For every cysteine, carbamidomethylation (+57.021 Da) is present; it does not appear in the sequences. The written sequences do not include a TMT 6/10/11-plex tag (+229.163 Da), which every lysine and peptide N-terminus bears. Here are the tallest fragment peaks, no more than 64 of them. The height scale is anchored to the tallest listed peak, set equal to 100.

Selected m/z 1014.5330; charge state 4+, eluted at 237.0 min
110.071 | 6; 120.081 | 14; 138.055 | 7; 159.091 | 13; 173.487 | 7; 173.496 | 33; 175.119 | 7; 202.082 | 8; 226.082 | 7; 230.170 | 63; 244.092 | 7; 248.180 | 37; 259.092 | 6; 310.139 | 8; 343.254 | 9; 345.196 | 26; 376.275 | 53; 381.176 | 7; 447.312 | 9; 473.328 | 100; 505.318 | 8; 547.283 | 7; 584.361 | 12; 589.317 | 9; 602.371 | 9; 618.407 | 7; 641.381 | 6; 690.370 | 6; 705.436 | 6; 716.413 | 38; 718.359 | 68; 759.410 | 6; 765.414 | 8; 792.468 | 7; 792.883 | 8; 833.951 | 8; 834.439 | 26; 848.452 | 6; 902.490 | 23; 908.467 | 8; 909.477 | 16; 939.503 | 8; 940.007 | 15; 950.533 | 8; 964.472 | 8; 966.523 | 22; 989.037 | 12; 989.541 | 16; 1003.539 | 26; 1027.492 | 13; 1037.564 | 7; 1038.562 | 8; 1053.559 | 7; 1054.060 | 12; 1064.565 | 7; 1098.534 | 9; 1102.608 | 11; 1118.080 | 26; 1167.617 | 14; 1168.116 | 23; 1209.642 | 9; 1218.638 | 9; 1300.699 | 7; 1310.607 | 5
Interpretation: DPFEPPDAPDKPIVEEVTSNSMVVTWNEPK
Confidence: confident, 99%
Modified residues: only the fixed ones | Formula: C174[13C]12H287N38[15N]3O57S | Precursor mass error: +4.3 ppm | Matched intensity: 71% | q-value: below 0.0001 | Neutral mass: 4054.103 Da | Stretches of unproven order: P2-F3, P5-D7, P9-D10, P12-I13, T18-V23
Peak identities:
* 120.081 = F immonium
* 159.091 = W immonium
* 202.082 = internal SN
* 226.082 = internal NE-H2O
* 230.170 = cleaved tag
* 244.092 = internal NE
* 259.092 = internal EE
* 310.139 = internal PPD
* 345.196 = b1
* 376.275 = y1
* 381.176 = internal PPDA
* 473.328 = y2
* 584.361 = y3-H2O
* 589.317 = b3
* 602.371 = y3
* 641.381 = internal APDK
* 690.370 = a4
* 716.413 = y4
* 718.359 = b4
* 834.439 = b11²⁺
* 902.490 = y5
* 939.503 = b13²⁺
* 940.007 = b13²⁺+i
* 989.037 = b14²⁺
* 989.541 = b14²⁺+i
* 1003.539 = y6
* 1027.492 = b7
* 1053.559 = b15²⁺
* 1054.060 = b15²⁺+i
* 1098.534 = b8
* 1102.608 = y7
* 1118.080 = b16²⁺
* 1167.617 = b17²⁺
* 1168.116 = b17²⁺+i
* 1310.607 = b10

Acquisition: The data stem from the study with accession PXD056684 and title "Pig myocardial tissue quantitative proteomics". The sample was obtained from Sus scrofa domesticus. Sample conditions: strain: Large White; material: myocardial tissue. Proteolysis was carried out with trypsin. Instrument used: Orbitrap Fusion. Fragmentation used: HCD.